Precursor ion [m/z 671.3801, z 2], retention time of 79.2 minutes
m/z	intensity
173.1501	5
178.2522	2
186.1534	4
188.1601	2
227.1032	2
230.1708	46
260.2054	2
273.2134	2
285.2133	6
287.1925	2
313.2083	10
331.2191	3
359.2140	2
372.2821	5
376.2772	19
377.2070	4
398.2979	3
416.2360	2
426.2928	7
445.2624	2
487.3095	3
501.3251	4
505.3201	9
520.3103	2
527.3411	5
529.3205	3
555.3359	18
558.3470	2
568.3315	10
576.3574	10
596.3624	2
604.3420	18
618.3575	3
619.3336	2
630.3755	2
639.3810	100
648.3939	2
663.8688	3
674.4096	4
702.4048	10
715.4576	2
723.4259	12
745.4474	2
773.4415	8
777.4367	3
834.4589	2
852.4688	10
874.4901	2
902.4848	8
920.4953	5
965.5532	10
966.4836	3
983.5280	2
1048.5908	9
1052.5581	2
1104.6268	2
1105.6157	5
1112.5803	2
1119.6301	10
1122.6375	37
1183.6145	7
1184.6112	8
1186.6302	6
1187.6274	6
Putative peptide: (tmt)-M(ox)LEFAEK(tmt)
Probability correct: 0.99
Modifications: a TMT 6/10/11-plex tag on the N-terminus, oxidation on M1 and a TMT 6/10/11-plex tag on K7
Calculated monoisotopic mass: 1340.7416 Da
Intensity explained: 56%
Protein: 4Fe-4S ferredoxin-type domain-containing protein (Dhaf_3088, B8G050)
Organism: Desulfitobacterium hafniense
Neutral mass: 1340.746 Da
Ion assignments: tag ion 230.17 | y1 376.28 | b1 377.21 | b2-64 426.29 | y2-18 487.31 | y2 505.32 | b3-64 555.34 | y3-18 558.35 | y3 576.36 | b3 619.33 | parent-64^2+ 639.38 | b4-64 702.40 | y4 723.43 | b5-64 773.44 | y5-18 834.46 | y5 852.47 | b6-64 902.48 | y6 965.55 | b6 966.48

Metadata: The sample analysed here came from Desulfitobacterium hafniense DCB-2. Conditions of this sample: strain: DCB-2; material: cells; extract: OFF-Gel peptide fraction; fraction: 01. Enzyme used for proteolysis: trypsin. MS instrument: Orbitrap Fusion Lumos | fragmentation: HCD.